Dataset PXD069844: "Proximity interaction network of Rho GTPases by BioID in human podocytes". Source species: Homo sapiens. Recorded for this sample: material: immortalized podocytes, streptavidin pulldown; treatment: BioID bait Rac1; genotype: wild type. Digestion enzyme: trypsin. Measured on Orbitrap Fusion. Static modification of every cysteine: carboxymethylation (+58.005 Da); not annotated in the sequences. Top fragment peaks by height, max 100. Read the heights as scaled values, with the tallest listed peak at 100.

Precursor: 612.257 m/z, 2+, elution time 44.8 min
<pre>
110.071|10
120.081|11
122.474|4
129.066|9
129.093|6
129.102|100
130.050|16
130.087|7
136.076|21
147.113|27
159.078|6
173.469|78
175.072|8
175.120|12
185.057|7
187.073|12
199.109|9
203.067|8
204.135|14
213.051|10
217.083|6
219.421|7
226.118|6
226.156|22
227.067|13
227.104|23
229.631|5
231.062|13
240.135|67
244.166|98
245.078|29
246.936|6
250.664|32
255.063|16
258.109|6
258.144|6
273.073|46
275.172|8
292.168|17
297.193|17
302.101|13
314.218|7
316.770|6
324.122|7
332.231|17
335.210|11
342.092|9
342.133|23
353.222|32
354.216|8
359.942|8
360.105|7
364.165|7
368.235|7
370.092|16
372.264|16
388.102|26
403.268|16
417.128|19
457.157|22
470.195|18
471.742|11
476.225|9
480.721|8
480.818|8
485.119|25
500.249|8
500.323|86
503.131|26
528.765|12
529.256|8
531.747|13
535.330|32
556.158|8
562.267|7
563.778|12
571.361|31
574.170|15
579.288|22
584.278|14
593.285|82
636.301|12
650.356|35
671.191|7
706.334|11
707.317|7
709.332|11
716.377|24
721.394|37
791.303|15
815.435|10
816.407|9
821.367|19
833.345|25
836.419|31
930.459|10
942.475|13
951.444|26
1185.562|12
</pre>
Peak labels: 147.11 (y1 +K) | 244.17 (y2 +P) | 372.26 (y3 +K) | 535.33 (y4 +Y) | 650.36 (y5 +D) | 721.39 (y6 +A) | 836.42 (y7 +D) | 951.44 (y8 +D) | 476.23 (y8^2+) | 273.07 (b2 +(+27.99)-DE) | 388.10 (b3 +D) | 503.13 (b4 +D) | 574.17 (b5 +A) | 129.10 (y1-H2O) | 130.09 (y1-NH3) | 226.16 (y2-H2O) | 531.75 (y9-H2O^2+) | 255.06 (b2-H2O) | 370.09 (b3-H2O) | 485.12 (b4-H2O) | 556.16 (b5-H2O) | 671.19 (b6-H2O) | 245.08 (a2) | 360.11 (a3) | 302.10 (int(DDA)) | 417.13 (int(DDAD)) | 136.08 (imm(Y))
Proposed sequence: (+27.99)-DEDDADYKPK (confidence 40%); something unlisted (confidence 60%)
Precursor neutral mass: 1222.499 Da